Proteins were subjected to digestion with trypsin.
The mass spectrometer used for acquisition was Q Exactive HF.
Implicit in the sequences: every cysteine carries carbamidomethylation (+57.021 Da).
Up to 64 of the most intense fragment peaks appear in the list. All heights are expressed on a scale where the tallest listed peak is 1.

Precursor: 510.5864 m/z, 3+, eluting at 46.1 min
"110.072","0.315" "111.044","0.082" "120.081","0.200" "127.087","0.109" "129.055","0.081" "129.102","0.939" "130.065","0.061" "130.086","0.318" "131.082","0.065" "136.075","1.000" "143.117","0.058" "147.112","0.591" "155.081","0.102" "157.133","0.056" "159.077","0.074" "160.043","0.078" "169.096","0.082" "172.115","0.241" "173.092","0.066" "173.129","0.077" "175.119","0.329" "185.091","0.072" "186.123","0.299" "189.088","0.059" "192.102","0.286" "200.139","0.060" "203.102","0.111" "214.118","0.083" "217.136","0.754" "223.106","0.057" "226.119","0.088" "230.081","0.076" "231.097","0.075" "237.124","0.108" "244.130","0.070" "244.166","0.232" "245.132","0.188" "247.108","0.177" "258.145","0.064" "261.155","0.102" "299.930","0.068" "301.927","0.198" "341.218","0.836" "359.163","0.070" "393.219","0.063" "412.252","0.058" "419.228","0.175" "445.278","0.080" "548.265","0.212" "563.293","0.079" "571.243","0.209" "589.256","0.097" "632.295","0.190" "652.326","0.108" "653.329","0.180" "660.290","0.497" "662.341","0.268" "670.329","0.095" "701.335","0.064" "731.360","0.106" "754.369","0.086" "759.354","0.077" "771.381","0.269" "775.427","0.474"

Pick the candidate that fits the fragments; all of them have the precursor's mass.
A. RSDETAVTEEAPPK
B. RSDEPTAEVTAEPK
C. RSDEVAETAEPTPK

Candidate A: RSDETAVTEEAPPK.

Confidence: secure
Identified fragments: 129.102 is y(1)-H2O, 341.218 is y(3), 147.112 is y(1), 660.290 is b(6), 130.086 is y(1)-NH3, 771.381 is y(7), 244.166 is y(2), 571.243 is b(5)-H2O, 632.295 is a(6), 652.326 is y(6)-H2O, 731.360 is a(7), 589.256 is b(5), 670.329 is y(6), 754.369 is y(7)-NH3, 759.354 is b(7), 359.163 is b(3), 412.252 is y(4)